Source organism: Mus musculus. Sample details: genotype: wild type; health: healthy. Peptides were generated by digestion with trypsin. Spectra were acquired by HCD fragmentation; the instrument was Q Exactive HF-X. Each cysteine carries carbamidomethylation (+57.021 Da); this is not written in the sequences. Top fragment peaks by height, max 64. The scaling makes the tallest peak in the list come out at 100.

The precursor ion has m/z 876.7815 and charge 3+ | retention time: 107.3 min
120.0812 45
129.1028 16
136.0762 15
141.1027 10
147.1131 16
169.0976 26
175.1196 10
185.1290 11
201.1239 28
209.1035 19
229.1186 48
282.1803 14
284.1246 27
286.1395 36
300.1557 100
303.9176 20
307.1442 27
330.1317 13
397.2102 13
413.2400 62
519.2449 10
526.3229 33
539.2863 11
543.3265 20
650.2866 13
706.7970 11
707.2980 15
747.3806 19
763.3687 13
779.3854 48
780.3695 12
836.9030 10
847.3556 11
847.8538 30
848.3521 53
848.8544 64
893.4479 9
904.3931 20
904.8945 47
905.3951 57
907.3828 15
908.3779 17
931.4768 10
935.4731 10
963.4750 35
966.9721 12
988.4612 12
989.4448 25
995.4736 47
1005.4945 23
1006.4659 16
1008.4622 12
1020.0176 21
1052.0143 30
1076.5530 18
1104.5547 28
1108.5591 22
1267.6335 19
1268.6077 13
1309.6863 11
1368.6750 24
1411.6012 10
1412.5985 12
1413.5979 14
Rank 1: DLAILLGM[+15.9949]LDPVEKDANNM[+15.9949]PVTAR
Probability correct: 90%
Precursor error: -2.7 ppm; Intensity explained: 35%; Order taken from the database: D1-L2, G7-M8, P11-M19, P20-A23
What each peak is: 175.1196 y1, 543.3265 y5, 779.3854 y14^2+, 836.9030 y15^2+, 893.4479 y16^2+, 995.4736 y18^2+, 1052.0143 y19^2+, 1108.5591 y20^2+, 229.1186 b2, 300.1557 b3, 413.2400 b4, 526.3229 b5, 963.4750 y18-64^2+, 1020.0176 y19-64^2+, 1076.5530 y20-64^2+, 201.1239 a2